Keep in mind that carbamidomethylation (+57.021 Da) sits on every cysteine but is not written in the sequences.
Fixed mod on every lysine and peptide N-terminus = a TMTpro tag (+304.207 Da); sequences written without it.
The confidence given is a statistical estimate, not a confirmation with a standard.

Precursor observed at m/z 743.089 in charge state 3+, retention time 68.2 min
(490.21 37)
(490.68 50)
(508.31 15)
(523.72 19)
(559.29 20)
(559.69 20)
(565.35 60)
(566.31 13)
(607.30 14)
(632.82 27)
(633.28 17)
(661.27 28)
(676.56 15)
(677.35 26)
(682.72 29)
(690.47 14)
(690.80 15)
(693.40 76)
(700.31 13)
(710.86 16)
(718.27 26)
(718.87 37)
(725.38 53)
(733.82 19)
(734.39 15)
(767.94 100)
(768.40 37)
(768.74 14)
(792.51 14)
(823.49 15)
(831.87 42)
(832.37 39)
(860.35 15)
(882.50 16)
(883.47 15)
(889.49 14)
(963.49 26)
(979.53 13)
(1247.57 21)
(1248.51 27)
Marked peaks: 490.21 = y2-H2O; 508.31 = y2; 523.72 = b6²⁺; 559.29 = b7²⁺; 565.35 = y3; 566.31 = y3 isotope; 632.82 = b8²⁺; 661.27 = b9²⁺; 693.40 = y4; 718.87 = b10²⁺; 767.94 = b11²⁺; 792.51 = y5; 831.87 = b12²⁺; 860.35 = b13²⁺; 963.49 = y7
Possible peptides:
#1 LTHINYAFGNVQGGK - 99%
PTMs: only the fixed ones
Elemental formula: C89[13C]14H161N23[15N]4O27
Monoisotopic mass: 2226.2406 Da
Matched intensity: 49%
Bond coverage: 8 of 14
Organism: Streptomyces formicae
Observed mass: 2226.245 Da

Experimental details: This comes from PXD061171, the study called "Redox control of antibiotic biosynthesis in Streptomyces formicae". Sampled organism(s): Streptomyces formicae. Conditions of this sample: material: whole-cell biomass; medium: SFM agar; time: 5 days growth. Digest: trypsin. Which instrument and fragmentation? Orbitrap Eclipse and CID. Expect fragment mass errors of up to 0.5 m/z.